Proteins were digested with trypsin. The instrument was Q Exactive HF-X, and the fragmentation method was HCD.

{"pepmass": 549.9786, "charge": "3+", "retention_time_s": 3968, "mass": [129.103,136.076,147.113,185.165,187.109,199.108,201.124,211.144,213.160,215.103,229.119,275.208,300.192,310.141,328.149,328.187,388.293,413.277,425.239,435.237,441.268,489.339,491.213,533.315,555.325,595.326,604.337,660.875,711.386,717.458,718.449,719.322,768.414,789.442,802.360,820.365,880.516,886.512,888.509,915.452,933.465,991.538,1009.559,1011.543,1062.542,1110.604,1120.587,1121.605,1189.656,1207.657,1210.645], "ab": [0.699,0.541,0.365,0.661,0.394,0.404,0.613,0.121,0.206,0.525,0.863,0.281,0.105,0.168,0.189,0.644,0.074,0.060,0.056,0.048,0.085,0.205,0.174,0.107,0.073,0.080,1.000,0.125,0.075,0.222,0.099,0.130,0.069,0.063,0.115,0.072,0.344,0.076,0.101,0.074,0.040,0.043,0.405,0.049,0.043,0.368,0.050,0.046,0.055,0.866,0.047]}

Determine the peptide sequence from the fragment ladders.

The uncharged mass of the precursor at m/z 549.9786 (3+) is 1646.914 Da.

y ions: C-terminus first, starting mass water plus a proton (19.018):
y1 147.113: +128.095 = K
y2 275.208: +128.095 = K
y3 388.293: +113.085 = L/I
y4 489.339: +101.046 = T
y6 717.458: +228.119 = a gap, perhaps D + L/I, or E + V
y7 880.516: +163.058 = Y
y8 1009.559: +129.043 = E
y9 1110.604: +101.045 = T
y10 1207.657: +97.053 = P
From the last y ion to the whole peptide (MH+): 440.26 = a gap of unknown composition

b ions in order from the N-terminus, measured from a proton (1.007):
b2 229.119: +228.112 = a gap, perhaps D + L/I, or E + V, or M + P
b3 328.187: +99.068 = V
b4 441.268: +113.081 = L/I
b ion 768.414: +327.146 = a gap of unknown composition

Reading, N- to C-terminus: <gap 228.112>VLPTEY<gap 228.119>TLKK (unresolved stretches are given as masses). Read L as L or I.

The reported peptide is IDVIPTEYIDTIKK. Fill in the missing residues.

228.112: ID, 228.111 by calculation
228.119: ID, 228.111 by calculation
The whole peptide comes to 1646.913 Da, against 1646.914 measured.

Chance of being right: 0.99
Assignments:
129.103 → y1-H2O
136.076 → imm(Y)
147.113 → y1
185.165 → VI-CO internal
187.109 → DV-CO internal
199.108 → PT internal
201.124 → a2
211.144 → IP internal
213.160 → VI internal
215.103 → DV internal
229.119 → b2
275.208 → y2
300.192 → a3
310.141 → PTE-H2O internal
328.149 → PTE internal
328.187 → b3
388.293 → y3
413.277 → a4
425.239 → DVIP internal
441.268 → b4
489.339 → y4
491.213 → PTEY internal
595.326 → y10-H2O^2
604.337 → y10^2
660.875 → y11^2
717.458 → y6
719.322 → PTEYID internal
768.414 → b7
880.516 → y7
991.538 → y8-H2O
1009.559 → y8
1110.604 → y9
1189.656 → y10-H2O
1207.657 → y10